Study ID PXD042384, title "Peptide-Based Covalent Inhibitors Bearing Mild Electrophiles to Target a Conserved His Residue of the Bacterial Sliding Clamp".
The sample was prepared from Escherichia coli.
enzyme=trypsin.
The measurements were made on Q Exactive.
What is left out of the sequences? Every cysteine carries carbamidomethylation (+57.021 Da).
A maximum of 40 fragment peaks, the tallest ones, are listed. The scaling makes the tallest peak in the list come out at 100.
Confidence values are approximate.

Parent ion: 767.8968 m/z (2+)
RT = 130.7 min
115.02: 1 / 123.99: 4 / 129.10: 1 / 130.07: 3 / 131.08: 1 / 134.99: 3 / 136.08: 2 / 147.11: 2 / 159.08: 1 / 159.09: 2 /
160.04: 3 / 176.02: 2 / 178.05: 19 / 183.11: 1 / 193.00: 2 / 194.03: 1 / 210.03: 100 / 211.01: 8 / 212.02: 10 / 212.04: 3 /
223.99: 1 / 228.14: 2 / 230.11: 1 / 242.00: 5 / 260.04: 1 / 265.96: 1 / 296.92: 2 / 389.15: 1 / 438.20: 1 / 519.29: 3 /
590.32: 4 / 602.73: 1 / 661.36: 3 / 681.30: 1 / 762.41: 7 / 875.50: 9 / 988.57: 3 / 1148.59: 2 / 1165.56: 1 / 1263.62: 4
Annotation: 519.29 y_5; 590.32 y_6 +A; 661.36 y_7 +A; 762.41 y_8 +T; 875.50 y_9 +I; 988.57 y_10 +I; 1148.59 y_11 +C; 1263.62 y_12 +D; 159.08 b_2 +SA; 131.08 a_2
Peptide call: SAIDCIITAAGLSSR
Probability correct: 0.99
Competing matches: none
Chemical formula: C63H111N19O23S; Calculated mass: 1533.7821 Da; Error: -2.0 ppm; Protein match: Molybdenum cofactor cytidylyltransferase (mocA, Q46810); Precursor neutral mass: 1533.779 Da